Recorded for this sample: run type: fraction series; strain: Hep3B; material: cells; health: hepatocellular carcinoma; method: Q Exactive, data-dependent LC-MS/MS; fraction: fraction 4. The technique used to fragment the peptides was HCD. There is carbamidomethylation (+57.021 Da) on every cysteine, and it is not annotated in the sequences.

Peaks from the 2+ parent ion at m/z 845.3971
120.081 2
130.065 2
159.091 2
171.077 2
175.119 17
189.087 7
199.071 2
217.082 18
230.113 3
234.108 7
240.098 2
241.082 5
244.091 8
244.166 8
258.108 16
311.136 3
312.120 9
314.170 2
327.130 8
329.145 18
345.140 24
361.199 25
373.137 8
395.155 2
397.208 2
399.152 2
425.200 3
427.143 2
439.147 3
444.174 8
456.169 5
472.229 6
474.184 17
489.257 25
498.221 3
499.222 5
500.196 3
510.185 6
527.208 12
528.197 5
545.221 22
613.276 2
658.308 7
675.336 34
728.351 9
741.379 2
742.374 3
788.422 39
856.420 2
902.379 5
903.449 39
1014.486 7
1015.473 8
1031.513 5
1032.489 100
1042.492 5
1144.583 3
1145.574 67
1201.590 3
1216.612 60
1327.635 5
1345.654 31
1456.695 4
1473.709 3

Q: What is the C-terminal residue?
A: Arginine (R)

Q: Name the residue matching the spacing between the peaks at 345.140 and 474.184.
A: The gap equals 129.044 and corresponds to glutamate (E), which has a residue mass of 129.043.

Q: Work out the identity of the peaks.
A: 1032.489 y7 | 1145.574 y8 | 1216.612 y9 | 903.449 y6 | 788.422 y5 | 675.336 y4 | 1345.654 y10 | 489.257 y3 | 361.199 y2 | 345.140 b3 | 545.221 b5 | 329.145 QEA internal | 217.082 b2 | 175.119 y1 | 474.184 b4 | 258.108 QE internal | 527.208 b5-H2O | 728.351 y11-H2O 2+ | 244.091 DQ internal | 373.137 DQE internal | 444.174 DQEA internal | 327.130 b3-H2O | 658.308 b6 | 1014.486 y7-H2O | 189.087 a2 | 472.229 y3-NH3 | 528.197 b5-NH3 | 902.379 b8 | 456.169 b4-H2O | 1327.635 y10-H2O | 1456.695 y11-NH3 | 311.136 QEA-H2O internal | 1473.709 y11 | 230.113 QE-CO internal | 240.098 QE-H2O internal | 314.170 EAI internal | 159.091 imm. W | 199.071 b2-H2O

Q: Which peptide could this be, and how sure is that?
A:
1. TDQEAIQ[Deamidated]DLWQWR (confident, 99%)